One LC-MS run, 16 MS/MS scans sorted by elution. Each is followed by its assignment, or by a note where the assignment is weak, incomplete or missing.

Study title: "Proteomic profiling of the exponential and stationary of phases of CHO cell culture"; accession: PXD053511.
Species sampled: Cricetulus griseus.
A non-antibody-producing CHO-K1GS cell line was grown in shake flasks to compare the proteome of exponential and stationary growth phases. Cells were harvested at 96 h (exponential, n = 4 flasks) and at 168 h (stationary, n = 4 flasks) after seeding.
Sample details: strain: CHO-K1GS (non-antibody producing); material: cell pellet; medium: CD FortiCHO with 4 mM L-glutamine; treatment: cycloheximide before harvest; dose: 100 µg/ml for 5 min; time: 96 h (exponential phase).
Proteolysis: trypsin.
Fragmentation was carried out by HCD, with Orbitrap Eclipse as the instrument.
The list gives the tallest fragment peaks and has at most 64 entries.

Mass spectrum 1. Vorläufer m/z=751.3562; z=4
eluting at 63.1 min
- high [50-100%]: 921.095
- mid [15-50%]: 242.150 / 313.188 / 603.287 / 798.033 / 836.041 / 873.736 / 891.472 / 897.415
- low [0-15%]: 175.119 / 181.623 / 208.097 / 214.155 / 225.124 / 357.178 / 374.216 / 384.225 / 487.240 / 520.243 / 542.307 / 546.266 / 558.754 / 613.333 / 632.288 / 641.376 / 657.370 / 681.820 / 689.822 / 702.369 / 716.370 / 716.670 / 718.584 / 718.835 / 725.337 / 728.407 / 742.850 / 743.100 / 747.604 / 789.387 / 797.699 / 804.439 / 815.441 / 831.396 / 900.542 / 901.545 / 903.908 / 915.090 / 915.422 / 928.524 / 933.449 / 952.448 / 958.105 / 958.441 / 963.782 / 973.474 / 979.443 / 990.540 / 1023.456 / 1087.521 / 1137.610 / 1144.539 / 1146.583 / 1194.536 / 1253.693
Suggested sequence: LQAALDNEAGGRPAMEPGNGSLDLGGDAAGR, carrying a sodium ion in place of a proton (+21.982 Da) at an undetermined site
Confidence: 40%
Other contenders: something unlisted, probability 60%
Fragment matches:
ion	m/z
y1	175.12
y4	374.22
y6	546.27
y7	603.29
y8	716.37
y9	831.40
y19^2+	903.91
y23^3+	716.67
y25^3+	797.70
y26^3+	836.04
y27^3+	873.74
y28^3+	897.42
y29^3+	921.10
y30^3+	963.78
b2	242.15
b3	313.19
b4	384.23
b2-NH3	225.12
a2	214.16
y25^3+ isotope	798.03

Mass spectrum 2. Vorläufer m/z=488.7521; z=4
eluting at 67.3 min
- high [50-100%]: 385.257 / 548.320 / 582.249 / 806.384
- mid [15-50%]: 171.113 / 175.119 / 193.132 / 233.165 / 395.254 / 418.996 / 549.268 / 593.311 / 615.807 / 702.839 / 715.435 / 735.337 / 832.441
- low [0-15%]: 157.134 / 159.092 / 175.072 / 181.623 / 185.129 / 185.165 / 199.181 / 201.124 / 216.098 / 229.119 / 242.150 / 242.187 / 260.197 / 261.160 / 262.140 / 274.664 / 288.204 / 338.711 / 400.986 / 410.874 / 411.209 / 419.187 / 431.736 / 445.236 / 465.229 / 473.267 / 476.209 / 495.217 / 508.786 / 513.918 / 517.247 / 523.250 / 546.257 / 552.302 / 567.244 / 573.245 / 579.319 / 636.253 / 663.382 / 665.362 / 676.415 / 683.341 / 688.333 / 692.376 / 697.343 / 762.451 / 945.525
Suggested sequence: SSPAITLENPDIKYPLR plus a calcium ion in place of two protons (+37.947 Da), site not determined
Confidence: 40%
Other contenders: something unlisted, probability 60%
Fragment matches:
ion	m/z
y1	175.12
y2	288.20
y3	385.26
y3^2+	193.13
y4	548.32
y4^2+	274.66
y5	676.42
y5^2+	338.71
y6^2+	395.25
y15^3+	593.31
y15^4+	445.24
b2	175.07
b13^2+	702.84
internal ITLE(ca)	495.22

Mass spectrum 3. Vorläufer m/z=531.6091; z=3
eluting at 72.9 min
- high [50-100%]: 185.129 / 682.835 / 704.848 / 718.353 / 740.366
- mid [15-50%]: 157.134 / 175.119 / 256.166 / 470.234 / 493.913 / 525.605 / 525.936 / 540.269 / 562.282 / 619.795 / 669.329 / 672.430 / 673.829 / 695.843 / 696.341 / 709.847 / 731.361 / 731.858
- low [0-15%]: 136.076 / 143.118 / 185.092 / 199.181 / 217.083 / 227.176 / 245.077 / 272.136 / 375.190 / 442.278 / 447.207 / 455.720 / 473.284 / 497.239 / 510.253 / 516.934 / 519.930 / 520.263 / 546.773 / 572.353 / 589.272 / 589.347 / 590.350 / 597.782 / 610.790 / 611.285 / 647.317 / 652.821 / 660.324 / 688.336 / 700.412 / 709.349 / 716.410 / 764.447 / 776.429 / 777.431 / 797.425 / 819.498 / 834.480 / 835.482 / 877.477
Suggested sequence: LAAVDATVNQVLANR + a calcium ion in place of two protons (+37.947 Da) (site open)
Confidence: 90%
Other contenders: none
Fragment matches:
ion	m/z
y1	175.12
y4	473.28
y5	572.35
y6	700.41
y11^2+	619.80
y12^2+	669.33
y13^2+	704.85
y13^3+	470.23
y14^2+	740.37
y14^3+	493.91
b2	185.13
b3	256.17
y2-NH3	272.14
y7-NH3	797.43
y11-H2O^2+	610.79
y11-NH3^2+	611.29
y12-H2O^2+	660.32
y13-H2O^2+	695.84
y13-NH3^2+	696.34
y14-H2O^2+	731.36
y14-NH3^2+	731.86
a2	157.13
p-H2O^3+	525.61
p-NH3^3+	525.94

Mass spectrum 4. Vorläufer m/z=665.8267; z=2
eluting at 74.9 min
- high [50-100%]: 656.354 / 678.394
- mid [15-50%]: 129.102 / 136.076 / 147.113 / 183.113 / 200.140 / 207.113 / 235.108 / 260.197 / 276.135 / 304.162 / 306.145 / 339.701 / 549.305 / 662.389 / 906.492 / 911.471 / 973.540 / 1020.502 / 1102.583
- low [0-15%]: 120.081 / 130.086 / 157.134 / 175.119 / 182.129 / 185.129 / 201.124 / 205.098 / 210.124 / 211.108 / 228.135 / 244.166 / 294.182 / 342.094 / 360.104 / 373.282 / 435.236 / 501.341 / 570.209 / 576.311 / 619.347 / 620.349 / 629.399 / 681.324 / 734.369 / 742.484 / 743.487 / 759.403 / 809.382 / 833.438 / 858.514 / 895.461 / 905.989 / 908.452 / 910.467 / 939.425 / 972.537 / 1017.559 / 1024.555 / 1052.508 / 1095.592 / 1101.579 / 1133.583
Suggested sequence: GFAFVQYVN(deam)ER
Confidence: 90%
Other contenders: none
Order not shown by the fragments: G1-F2, Y7-N9
Fragment matches:
ion	m/z
y1	175.12
y2	304.16
y5	681.32
y6	809.38
y7	908.45
b2	205.10
b3	276.14
imm. F	120.08
imm. Y	136.08

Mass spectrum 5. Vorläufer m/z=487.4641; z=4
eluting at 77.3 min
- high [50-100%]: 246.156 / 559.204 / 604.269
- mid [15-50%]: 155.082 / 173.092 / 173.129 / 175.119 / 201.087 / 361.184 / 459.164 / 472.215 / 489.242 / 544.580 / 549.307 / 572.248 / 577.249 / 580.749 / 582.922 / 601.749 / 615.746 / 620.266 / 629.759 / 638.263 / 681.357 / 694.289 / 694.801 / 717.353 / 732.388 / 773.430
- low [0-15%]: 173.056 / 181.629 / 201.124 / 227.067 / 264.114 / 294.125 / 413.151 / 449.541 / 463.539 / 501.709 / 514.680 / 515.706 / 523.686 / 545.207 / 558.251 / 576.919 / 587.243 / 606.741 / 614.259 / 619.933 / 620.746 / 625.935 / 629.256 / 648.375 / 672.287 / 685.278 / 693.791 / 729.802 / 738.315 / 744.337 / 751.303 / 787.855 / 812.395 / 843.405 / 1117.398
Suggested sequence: AEDGSVIDYELIDQDAR with a calcium ion in place of two protons (+37.947 Da); the site is not settled
Confidence: 90%
Other contenders: none
Fragment matches:
ion	m/z
y1	175.12
y2	246.16
y3	361.18
y4	489.24
y5	604.27
y6	717.35
y10^2+	638.26
y11^2+	694.80
y12^2+	744.34
y13^2+	787.86
b2	201.09
b10	1117.40
y4-NH3	472.22
y5-NH3	587.24
y5-NH3^2+	294.13
y10-H2O^2+	629.26
a2	173.09
internal DG	173.06

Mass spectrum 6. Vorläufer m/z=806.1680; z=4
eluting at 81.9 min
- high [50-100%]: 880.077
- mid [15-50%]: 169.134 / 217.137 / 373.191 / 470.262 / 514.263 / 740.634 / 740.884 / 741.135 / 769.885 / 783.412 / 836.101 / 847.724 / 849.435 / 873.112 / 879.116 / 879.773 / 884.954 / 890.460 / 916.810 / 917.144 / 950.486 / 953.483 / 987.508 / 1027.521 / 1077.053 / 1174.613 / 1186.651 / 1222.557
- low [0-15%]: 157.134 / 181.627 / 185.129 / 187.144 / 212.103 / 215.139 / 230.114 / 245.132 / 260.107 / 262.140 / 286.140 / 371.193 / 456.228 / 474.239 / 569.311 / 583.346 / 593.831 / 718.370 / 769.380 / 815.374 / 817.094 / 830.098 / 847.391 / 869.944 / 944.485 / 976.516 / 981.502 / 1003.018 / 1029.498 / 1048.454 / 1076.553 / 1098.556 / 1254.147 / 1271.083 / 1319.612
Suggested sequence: LMQTLEGTPVFVHAGPFANIAHGNSSVLADK
Confidence: 99%
Other contenders: none
Cleavage: one end was not made by the enzyme
Order not shown by the fragments: L1-M2, P9-V10, G15-I20, G23-A29, D30-K31
Fragment matches:
ion	m/z
y2	262.14
y9	890.46
y10	1027.52
y10^2+	514.26
y11	1098.56
y17^2+	849.44
y18^2+	884.95
y19^2+	953.48
y20^2+	1003.02
y21^2+	1076.55
y23^2+	1174.61
y23^3+	783.41
y24^3+	817.09
y25^3+	836.10
y26^3+	879.12
y27^3+	916.81
y28^3+	950.49
b2	245.13
b3	373.19
b4	474.24
b29^3+	987.51
y19-H2O^2+	944.49
b4-H2O	456.23
b5-H2O	569.31
b13-H2O^2+	718.37
a2	217.14
internal IA-CO	157.13
internal IA	185.13
internal TL-CO	187.14
internal QT-H2O	212.10
internal TL	215.14
internal QT	230.11
internal MQ	260.11
y27^3+ isotope	917.14
y21^2+ isotope	1077.05

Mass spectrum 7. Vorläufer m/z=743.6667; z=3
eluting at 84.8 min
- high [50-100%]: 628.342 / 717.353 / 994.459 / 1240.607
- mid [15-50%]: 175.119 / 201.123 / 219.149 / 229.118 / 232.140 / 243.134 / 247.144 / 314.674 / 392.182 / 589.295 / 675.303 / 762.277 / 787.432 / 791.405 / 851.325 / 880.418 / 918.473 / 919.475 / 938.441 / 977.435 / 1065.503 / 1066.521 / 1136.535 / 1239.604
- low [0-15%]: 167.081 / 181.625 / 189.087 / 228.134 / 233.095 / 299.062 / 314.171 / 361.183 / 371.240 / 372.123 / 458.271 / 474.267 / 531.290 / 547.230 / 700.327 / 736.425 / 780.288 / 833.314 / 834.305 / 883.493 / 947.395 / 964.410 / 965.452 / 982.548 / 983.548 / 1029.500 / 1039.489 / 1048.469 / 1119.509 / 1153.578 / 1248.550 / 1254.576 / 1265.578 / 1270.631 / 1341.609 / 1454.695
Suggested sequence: EMEENFALEAANYQDT(fo)IGR
Confidence: 85%
Other contenders: something unlisted, probability 15%
Order not shown by the fragments: E1-F6, T16-I17
Fragment matches:
ion	m/z
y1	175.12
y2	232.14
y4	474.27
y5	589.30
y6	717.35
y7	880.42
y8	994.46
y9	1065.50
y10	1136.54
y11	1265.58
b6	780.29
b7	851.33
b8	964.41
y6-NH3	700.33
y8-NH3	977.44
y9-NH3	1048.47
y10-NH3	1119.51
y11-NH3	1248.55
b3-H2O	372.12
b6-H2O	762.28
b7-H2O	833.31
b7-NH3	834.31
a2	233.10
internal LE	243.13
internal ALE	314.17

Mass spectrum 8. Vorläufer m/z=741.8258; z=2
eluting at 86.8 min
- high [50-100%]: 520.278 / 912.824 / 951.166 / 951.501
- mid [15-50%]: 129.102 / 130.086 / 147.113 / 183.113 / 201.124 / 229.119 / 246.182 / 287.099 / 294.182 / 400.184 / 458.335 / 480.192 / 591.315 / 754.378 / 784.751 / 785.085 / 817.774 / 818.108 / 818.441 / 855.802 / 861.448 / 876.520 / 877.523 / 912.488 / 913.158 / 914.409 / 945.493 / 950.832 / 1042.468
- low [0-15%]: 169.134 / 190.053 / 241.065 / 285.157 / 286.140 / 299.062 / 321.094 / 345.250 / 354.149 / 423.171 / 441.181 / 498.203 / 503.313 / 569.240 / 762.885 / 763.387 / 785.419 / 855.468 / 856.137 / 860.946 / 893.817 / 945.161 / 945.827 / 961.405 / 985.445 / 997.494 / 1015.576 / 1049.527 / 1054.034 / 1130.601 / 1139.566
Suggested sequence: C(pyrocam)PLSGAC(cam)YAPEFK
Confidence: 75%
Other contenders: something unlisted, probability 25%
Fragment matches:
ion	m/z
y1	147.11
y2	294.18
y4	520.28
y5	591.32
y6	754.38
y7	914.41
y8	985.45
y9	1042.47
b2	241.07
b3	354.15
b4	441.18
b5	498.20
b6	569.24
y1-H2O	129.10
y1-NH3	130.09
b4-H2O	423.17
b5-H2O	480.19

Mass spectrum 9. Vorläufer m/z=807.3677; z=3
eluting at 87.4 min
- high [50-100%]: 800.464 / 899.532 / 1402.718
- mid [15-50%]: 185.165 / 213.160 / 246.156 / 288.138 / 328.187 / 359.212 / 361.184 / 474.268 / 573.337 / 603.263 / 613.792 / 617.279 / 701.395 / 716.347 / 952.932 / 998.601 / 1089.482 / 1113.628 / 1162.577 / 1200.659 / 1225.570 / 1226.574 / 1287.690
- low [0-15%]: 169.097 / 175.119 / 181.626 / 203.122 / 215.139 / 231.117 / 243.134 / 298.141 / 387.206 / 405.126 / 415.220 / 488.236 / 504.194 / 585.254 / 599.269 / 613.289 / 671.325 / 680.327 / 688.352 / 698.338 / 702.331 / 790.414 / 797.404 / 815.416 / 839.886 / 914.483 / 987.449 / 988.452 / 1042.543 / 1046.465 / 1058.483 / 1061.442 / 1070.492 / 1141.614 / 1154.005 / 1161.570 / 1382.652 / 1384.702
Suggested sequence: IESDAPEPAEPEDDLDIMLGNK, carrying a sodium ion in place of a proton (+21.982 Da) at an undetermined site
Confidence: 40%
Other contenders: something unlisted, probability 60%
Fragment matches:
ion	m/z
y7	790.41
y12^2+	680.33
y15^2+	839.89
y17^2+	952.93
y18^2+	988.45
y20^2+	1089.48
y21^2+	1154.01
b2	243.13
b6	613.29
b10	1061.44
y12-H2O^2+	671.33
a2	215.14

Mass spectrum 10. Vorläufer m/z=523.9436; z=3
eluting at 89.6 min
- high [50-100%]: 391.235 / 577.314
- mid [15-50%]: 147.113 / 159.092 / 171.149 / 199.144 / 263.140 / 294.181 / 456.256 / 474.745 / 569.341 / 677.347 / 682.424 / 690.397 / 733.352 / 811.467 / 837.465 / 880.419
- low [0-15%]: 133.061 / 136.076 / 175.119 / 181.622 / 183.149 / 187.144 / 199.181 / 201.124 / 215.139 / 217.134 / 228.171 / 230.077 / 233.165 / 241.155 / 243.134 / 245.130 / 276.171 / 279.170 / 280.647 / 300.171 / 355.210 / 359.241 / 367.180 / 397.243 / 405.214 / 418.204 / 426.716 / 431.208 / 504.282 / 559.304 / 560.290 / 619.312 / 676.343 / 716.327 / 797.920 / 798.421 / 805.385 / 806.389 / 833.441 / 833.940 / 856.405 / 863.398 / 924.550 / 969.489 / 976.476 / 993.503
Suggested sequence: FKEVN(deam)NFLWPFK
Confidence: 85%
Other contenders: FKEVNN(deam)FLWPFK, probability 10%
The fragments leave the site open.
Order not shown by the fragments: F1-K2
Fragment matches, assuming the first:
ion	m/z
y1	147.11
y2	294.18
y3	391.24
y4	577.31
y5	690.40
y6	837.47
b2	276.17
b3	405.21
b4	504.28
b5	619.31
b6	733.35
b6^2+	367.18
b7	880.42
b8	993.50
y4-H2O	559.30
y4-NH3	560.29
y4-NH3^2+	280.65
b6-NH3	716.33
b7-NH3	863.40
b8-NH3	976.48
internal PF-CO	217.13
internal N(deam)N	230.08
internal PF	245.13
internal LW	300.17
internal WPF	431.21
imm. W	159.09

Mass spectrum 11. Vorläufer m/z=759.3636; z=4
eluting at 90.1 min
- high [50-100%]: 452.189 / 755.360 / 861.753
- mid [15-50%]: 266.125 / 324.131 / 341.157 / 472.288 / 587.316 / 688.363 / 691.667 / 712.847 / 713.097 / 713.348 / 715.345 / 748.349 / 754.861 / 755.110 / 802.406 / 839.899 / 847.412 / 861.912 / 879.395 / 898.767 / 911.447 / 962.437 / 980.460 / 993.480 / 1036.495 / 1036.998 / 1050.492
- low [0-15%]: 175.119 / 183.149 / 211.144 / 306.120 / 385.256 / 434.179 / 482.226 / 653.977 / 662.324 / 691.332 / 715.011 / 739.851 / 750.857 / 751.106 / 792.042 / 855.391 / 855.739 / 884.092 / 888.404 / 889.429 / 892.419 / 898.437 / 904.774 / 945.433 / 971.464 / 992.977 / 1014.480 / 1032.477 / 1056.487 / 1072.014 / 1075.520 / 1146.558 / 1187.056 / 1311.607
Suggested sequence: no confident match

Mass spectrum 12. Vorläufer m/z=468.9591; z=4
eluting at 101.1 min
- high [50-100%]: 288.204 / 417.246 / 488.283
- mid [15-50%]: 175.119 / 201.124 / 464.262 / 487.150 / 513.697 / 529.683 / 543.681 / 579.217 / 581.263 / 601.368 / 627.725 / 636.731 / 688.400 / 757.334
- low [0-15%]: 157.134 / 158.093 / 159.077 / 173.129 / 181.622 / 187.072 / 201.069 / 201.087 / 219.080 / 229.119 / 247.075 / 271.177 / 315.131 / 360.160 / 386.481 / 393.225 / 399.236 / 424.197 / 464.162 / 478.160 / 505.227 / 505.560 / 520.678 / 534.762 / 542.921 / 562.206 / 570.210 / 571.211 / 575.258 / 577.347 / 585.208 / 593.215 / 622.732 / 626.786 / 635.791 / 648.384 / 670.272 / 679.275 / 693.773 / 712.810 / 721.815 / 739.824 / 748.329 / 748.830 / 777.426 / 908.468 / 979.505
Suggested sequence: MDLAGDSDGWVSLAELR plus a calcium ion in place of two protons (+37.947 Da), site not determined
Confidence: 90%
Other contenders: none
Fragment matches:
ion	m/z
y1	175.12
y2	288.20
y3	417.25
y4	488.28
y5	601.37
y6	688.40
y11^2+	635.79
y13^2+	721.82
y14^2+	757.33
b2	247.08
b3	360.16
y1-NH3	158.09
y2-NH3	271.18
y3-H2O	399.24
y11-H2O^2+	626.79
y13-H2O^2+	712.81
y14-H2O^2+	748.33
a2	219.08
internal SL-CO	173.13
internal AE	201.09
internal SL	201.12
internal DL	229.12
y14-H2O^2+ isotope	748.83

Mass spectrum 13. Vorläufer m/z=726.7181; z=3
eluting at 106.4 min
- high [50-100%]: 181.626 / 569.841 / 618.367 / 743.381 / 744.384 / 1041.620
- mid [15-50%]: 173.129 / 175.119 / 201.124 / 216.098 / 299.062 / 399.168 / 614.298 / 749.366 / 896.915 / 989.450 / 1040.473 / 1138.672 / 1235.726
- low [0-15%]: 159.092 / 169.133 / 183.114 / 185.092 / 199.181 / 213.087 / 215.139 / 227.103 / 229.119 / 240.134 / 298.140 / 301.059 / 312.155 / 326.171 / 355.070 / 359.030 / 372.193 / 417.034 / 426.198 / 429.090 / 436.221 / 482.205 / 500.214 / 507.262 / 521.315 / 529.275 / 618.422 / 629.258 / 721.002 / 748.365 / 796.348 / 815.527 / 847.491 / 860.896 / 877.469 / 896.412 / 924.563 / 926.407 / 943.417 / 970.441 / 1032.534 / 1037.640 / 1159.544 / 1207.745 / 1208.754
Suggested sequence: EVSQPDWTPPPEVTLLLT(fo)K
Confidence: 20%
Other contenders: EVSQPDWTPPPEVT(fo)LLLTK, probability 20%; something unlisted, probability 60%
The fragments leave the site open.
Fragment matches, assuming the first:
ion	m/z
y7	815.53
y9	1041.62
y9^2+	521.32
y10	1138.67
y10^2+	569.84
y11	1235.73
y11^2+	618.37
b2	229.12
b8	943.42
b9	1040.47
b3-H2O	298.14
b4-H2O	426.20
a2	201.12
internal PEV	326.17
internal PDW	399.17
internal PDWT	500.21
imm. W	159.09

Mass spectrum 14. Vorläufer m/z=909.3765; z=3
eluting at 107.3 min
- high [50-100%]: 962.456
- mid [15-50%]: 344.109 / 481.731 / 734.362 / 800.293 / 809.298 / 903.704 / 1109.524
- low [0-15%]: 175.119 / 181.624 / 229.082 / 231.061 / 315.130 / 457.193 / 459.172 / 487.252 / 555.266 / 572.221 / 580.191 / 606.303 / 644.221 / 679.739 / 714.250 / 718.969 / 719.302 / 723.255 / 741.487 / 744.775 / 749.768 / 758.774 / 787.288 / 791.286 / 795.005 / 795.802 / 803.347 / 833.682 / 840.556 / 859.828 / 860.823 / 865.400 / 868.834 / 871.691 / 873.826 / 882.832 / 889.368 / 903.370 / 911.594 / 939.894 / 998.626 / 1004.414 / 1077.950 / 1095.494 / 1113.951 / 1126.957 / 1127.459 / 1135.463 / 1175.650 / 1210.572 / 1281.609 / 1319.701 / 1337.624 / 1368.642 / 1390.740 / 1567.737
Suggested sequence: ADDLDFET(ph)GDAGASATFPMQC(cam)SALR
Confidence: 75%
Other contenders: something unlisted, probability 25%
Fragment matches:
ion	m/z
y1	175.12
y5	606.30
y6	734.36
y7	865.40
y8	962.46
y8^2+	481.73
y9	1109.52
y9^2+	555.27
y10	1210.57
y11	1281.61
y12	1368.64
y15	1567.74
p-H2O^3+	903.37
p-NH3^3+	903.70
internal DD	231.06
internal DAGA	315.13
internal DDLD	459.17

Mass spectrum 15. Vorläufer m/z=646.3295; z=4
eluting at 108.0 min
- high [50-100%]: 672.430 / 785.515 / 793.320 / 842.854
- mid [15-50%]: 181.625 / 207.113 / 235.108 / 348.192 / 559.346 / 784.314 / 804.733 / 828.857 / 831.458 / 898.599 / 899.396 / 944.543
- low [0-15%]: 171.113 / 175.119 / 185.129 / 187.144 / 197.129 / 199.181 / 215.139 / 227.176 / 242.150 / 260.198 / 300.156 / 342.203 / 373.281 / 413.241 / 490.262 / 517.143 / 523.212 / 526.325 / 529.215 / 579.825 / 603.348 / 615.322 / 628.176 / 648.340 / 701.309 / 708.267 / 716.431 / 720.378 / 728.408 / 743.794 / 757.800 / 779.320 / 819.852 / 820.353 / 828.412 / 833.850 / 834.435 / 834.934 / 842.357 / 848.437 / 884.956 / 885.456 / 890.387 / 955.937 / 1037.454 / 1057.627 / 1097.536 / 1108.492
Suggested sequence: VATAQDDITGDGTTSNVLIIGELLK with a calcium ion in place of two protons (+37.947 Da) (unlocalised)
Confidence: 40%
Other contenders: something unlisted, probability 60%
Fragment matches:
ion	m/z
y2	260.20
y3	373.28
y3^2+	187.14
y5	559.35
y6	672.43
y7	785.52
y8	898.60
y16^2+	834.44
y17^2+	884.96
b2	171.11
b7	701.31
internal IGE	300.16
internal IIGE	413.24
y16^2+ isotope	834.93
y17^2+ isotope	885.46

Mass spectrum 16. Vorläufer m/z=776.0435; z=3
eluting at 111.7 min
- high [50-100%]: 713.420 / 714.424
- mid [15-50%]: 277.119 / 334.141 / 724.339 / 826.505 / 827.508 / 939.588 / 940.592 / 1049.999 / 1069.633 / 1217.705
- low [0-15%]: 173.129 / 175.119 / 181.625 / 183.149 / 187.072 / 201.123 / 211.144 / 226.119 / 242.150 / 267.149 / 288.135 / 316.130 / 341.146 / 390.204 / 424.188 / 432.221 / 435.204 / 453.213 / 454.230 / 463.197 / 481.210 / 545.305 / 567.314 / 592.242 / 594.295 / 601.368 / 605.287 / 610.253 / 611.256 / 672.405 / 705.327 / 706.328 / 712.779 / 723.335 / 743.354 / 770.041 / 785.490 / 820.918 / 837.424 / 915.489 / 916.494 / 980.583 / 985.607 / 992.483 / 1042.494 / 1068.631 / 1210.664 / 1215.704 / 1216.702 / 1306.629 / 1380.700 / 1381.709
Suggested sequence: VQDDEVGDGTTSVTVLAAELLR with a calcium ion in place of two protons (+37.947 Da); the site is not settled
Confidence: 40%
Other contenders: something unlisted, probability 60%
Fragment matches:
ion	m/z
y1	175.12
y5	601.37
y6	672.41
y7	785.49
y9	985.61
y16^2+	820.92
y19^2+	992.48
y20^2+	1050.00
p-H2O^3+	770.04